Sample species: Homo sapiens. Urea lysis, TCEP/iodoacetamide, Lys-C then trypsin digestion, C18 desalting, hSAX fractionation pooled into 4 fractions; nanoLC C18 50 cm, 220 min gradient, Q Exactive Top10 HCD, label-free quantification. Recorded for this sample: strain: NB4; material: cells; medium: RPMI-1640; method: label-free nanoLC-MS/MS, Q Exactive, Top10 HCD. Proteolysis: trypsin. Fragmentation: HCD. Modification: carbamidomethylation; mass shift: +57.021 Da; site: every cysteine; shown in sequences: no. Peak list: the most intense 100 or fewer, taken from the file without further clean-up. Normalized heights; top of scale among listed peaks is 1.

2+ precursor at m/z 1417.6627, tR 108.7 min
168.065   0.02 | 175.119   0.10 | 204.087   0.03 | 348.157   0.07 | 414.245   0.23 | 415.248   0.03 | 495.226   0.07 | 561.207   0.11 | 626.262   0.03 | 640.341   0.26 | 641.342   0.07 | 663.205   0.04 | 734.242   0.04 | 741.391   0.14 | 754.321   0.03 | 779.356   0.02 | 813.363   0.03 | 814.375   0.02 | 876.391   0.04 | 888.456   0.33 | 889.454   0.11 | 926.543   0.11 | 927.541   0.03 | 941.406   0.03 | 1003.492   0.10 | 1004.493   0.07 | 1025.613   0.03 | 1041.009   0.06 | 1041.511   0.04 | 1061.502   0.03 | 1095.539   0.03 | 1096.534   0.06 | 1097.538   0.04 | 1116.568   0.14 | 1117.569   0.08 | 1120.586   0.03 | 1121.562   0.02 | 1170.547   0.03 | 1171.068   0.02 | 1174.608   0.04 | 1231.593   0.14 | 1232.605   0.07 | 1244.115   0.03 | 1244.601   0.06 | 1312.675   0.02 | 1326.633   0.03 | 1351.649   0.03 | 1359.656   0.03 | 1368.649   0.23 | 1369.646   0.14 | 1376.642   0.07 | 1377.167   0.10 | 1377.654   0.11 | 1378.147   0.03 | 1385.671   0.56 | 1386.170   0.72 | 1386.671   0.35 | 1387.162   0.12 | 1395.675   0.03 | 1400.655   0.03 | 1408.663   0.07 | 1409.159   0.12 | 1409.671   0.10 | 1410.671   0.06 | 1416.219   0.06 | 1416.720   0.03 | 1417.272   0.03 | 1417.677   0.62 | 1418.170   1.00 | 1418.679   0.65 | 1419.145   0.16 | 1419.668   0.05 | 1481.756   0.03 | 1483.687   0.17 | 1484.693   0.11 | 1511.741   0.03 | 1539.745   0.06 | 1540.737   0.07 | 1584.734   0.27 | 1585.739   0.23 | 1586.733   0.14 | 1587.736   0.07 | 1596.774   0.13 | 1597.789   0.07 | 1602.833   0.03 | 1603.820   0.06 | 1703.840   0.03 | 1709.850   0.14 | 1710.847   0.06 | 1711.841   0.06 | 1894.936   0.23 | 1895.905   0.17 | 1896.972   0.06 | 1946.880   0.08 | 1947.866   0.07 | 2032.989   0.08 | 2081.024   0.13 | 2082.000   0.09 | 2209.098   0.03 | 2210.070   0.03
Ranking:
#1 SLM[+15.9949]FMQWGQLLDHDLDFTPEPAAR, 99%
Formula: C127H188N32O38S2
Cleavages seen: 17 of 23
Organism: Homo sapiens
Measured neutral mass: 2833.311 Da
Stretches of unproven order: S1-M3, G8-Q9, P19-E20, P21-A23
Explained peaks: 1418.170 [precursor^2 M+1], 1386.170 [precursor-CH4SO^2 M+1], 1418.679 [precursor^2 M+2], 1417.677 [precursor^2], 1385.671 [precursor-CH4SO^2], 1386.671 [precursor-CH4SO^2 M+2], 888.456 [y_8], 640.341 [y_6], 414.245 [y_4], 1894.936 [y_17], 1368.649 [y_12], 1483.687 [y_13], 1116.568 [y_10], 1369.646 [y_12 M+1], 1709.850 [y_15], 741.391 [y_7], 1231.593 [y_11], 1596.774 [y_14], 2081.024 [y_18], 1387.162 [precursor-CH4SO^2 M+3], 1409.159 [precursor-H2O^2 M+1], 889.454 [y_8 M+1], 1484.693 [y_13 M+1], 175.119 [y_1], 1409.671 [precursor-H2O^2 M+2], 1003.492 [y_9], 1117.569 [y_10 M+1], 1946.880 [b_16], 1408.663 [precursor-H2O^2], 1597.789 [y_14 M+1], 348.157 [b_3], 1004.493 [y_9 M+1], 1232.605 [y_11 M+1], 641.342 [y_6 M+1], 495.226 [b_4], 1540.737 [b_13-CH4SO M+1], 1041.009 [y_18^2], 1096.534 [y_19-NH3^2], 1539.745 [b_13-CH4SO], 1711.841 [y_15 M+2], 1710.847 [y_15 M+1], 1041.511 [y_18^2 M+1], 2209.098 [y_19], 1351.649 [b_11], 1244.115 [y_21^2], 626.262 [b_5], 415.248 [y_4 M+1], 754.321 [b_6], 1170.547 [y_20^2]